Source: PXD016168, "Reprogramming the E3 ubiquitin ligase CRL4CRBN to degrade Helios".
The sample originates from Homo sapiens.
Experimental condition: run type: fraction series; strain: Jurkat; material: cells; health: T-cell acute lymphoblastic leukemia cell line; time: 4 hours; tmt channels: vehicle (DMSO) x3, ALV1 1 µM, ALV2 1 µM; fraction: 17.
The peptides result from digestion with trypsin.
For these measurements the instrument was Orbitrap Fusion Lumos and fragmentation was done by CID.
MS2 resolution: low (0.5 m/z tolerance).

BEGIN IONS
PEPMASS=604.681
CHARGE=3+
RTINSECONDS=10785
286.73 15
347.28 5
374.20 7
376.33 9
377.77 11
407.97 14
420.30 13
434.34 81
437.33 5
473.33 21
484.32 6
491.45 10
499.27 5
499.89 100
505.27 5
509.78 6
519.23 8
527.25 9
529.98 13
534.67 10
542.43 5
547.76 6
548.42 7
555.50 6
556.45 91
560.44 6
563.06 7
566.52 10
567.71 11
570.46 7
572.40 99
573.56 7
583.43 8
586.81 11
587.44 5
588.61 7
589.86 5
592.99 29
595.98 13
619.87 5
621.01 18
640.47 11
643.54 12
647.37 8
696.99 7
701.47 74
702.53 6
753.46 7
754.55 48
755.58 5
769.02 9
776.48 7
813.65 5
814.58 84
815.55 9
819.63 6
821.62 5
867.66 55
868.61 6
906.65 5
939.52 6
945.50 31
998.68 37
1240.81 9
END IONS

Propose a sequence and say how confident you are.
(+229.16)-PSLINIMIEPQATR
Est. probability: 99%

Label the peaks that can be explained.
{"y5^2": 286.73, "y3": 347.28, "b5^2": 377.77, "y7^2": 407.97, "b6^2": 434.34, "y8^2": 473.33, "b7^2": 499.89, "y9^2": 529.98, "b8^2": 556.45, "y5": 572.40, "y5 iso1": 573.56, "y10^2": 586.81, "b9^2": 621.01, "b4": 640.47, "y11^2": 643.54, "y6": 701.47, "y6 iso1": 702.53, "b5": 754.55, "b5 iso1": 755.58, "b12^2": 769.02, "y7": 814.58, "y7 iso1": 815.55, "b13^2": 819.63, "b6": 867.66, "b6 iso1": 868.61, "y8": 945.50, "b7": 998.68, "b9": 1240.81}